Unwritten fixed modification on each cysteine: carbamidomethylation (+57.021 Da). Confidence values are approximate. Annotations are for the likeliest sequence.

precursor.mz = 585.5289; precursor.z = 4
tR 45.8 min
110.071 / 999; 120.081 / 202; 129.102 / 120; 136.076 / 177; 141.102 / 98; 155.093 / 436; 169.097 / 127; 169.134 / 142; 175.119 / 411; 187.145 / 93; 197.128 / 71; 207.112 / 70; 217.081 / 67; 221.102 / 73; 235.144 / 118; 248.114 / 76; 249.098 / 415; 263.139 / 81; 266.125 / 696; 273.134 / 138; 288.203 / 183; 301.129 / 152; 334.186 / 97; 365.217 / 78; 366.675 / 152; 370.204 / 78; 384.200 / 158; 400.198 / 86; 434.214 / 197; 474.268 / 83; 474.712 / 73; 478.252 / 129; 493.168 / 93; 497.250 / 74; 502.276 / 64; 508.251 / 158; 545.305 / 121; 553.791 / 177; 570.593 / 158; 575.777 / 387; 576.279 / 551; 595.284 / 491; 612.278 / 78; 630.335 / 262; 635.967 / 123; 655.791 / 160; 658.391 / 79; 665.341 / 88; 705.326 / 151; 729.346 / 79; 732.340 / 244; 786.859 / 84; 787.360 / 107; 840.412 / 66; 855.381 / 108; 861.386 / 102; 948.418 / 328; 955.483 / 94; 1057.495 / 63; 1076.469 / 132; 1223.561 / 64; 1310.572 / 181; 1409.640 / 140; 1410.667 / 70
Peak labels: y1 +R 175.119 | y4 +AFD 508.251 | y5 +S 595.284 | y6 +H 732.340 | y6^2 366.675 | y7 +E 861.386 | y8 +S 948.418 | y8^2 474.712 | y9 +Q 1076.469 | y10^2 +F 612.278 | y11 +S 1310.572 | y11^2 655.791 | y12 +V 1409.640 | y12^2 705.326 | y13^2 +Y 786.859 | y14^2 +H 855.381 | y14^3 570.593 | y16^3 +PV 635.967 | b2 +HQ 266.125 | b4 +PA 434.214 | b6 +PV 630.335 | b7^2 +H 384.200 | b2-H2O 248.114 | b2-NH3 249.098 | PA-CO internal 141.102 | PA internal 169.097 | PV-CO internal 169.134 | PV internal 197.128 | SE internal 217.081 | YV-CO internal 235.144 | YV internal 263.139 | HY-CO internal 273.134 | HY internal 301.129 | PVH internal 334.186 | PAPV internal 365.217 | VHY internal 400.198 | PVHY internal 497.250 | PAPVH internal 502.276 | PAPVHY internal 665.341 | imm(H) 110.071 | imm(F) 120.081 | imm(Y) 136.076 | y13^2 isotope 787.360
Best candidate: HQPAPVHYVSFQSEHSAFDR
Match confidence: 99%
Elemental formula: C105H147N31O31
Calculated mass: 2338.0879 Da
Intensity explained: 72%
Bonds covered: 14 of 19
Neutral mass: 2338.086 Da

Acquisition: Species of origin: Homo sapiens. Sample conditions: clinical group: histologically normal; time: adult; material: urinary bladder; extract: SDS-PAGE gel protein fractionation; method: gel fractionation, LTQ Orbitrap Elite; fraction: 05. Protein cleavage by trypsin. Frag. method: HCD.